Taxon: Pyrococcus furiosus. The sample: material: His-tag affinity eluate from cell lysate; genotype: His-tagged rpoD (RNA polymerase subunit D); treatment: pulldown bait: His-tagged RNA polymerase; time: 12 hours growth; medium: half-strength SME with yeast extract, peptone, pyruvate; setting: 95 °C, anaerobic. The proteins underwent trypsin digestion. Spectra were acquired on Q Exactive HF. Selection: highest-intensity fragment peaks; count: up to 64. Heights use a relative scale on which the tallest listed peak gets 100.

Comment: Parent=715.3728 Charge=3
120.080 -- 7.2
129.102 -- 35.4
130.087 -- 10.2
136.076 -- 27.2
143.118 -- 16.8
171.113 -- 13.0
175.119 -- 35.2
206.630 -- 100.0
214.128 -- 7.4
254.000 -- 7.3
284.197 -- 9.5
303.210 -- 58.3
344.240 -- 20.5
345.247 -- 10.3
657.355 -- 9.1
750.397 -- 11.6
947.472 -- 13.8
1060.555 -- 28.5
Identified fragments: y1 +R (175.119), y2 +K (303.210), y8 (947.472), y9 +L (1060.555), y12^2+ +PGV (657.355), b2 +VA (171.113), b3 +I (284.197), a2 (143.118)
Putative peptide: VAIM(ox)TNAGGPGVLTADEIDKR
Confidence: 90%
Formula: C90H154N26O32S; Theoretical neutral mass: 2143.0943 Da; Matched intensity: 44%; Cleavages seen: 7 of 20; Protein's organism: Pyrococcus furiosus; Neutral mass: 2143.097 Da